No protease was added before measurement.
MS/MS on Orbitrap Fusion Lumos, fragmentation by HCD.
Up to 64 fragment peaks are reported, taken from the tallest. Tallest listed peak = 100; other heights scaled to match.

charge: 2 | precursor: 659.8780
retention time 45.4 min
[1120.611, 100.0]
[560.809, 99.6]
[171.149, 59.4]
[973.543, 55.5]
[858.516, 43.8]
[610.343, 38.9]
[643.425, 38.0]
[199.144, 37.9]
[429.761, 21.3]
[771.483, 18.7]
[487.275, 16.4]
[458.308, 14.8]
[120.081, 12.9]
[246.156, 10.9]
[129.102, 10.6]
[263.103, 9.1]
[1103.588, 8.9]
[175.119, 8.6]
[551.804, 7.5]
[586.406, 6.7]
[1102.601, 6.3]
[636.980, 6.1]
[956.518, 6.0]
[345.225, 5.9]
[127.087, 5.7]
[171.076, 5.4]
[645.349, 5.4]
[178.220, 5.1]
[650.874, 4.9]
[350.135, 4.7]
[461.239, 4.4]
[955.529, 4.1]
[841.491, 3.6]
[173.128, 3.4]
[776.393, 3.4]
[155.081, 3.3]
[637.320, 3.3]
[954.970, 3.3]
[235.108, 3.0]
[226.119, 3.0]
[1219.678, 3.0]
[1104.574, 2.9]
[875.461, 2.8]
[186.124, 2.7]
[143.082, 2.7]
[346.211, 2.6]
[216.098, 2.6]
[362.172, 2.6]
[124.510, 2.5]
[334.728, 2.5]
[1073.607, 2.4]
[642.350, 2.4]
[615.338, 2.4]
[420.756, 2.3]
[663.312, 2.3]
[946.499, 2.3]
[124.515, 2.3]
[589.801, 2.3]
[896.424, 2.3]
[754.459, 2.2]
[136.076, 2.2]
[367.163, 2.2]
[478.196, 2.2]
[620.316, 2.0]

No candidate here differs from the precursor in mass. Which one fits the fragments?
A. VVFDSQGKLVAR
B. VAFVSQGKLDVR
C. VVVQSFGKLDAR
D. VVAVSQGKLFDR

Candidate A: VVFDSQGKLVAR.

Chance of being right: 0.99
Peak identities: 120.08 F immonium, 171.15 a2, 175.12 y1, 186.12 GK internal, 199.14 b2, 216.10 SQ internal, 235.11 FD-CO internal, 246.16 y2, 263.10 FD internal, 345.23 y3, 346.21 b3, 350.14 FDS internal, 362.17 VFD internal, 420.76 y8-H2O²⁺, 429.76 y8²⁺, 458.31 y4, 461.24 b4, 478.20 FDSQ internal, 487.28 y9²⁺, 551.80 y10-H2O²⁺, 560.81 y10²⁺, 586.41 y5, 610.34 y11²⁺, 643.43 y6, 650.87 p-H2O²⁺, 754.46 y7-NH3, 771.48 y7, 841.49 y8-NH3, 858.52 y8, 955.53 y9-H2O, 956.52 b9-H2O, 973.54 y9, 1073.61 b10, 1102.60 y10-H2O, 1103.59 y10-NH3, 1120.61 y10, 1219.68 y11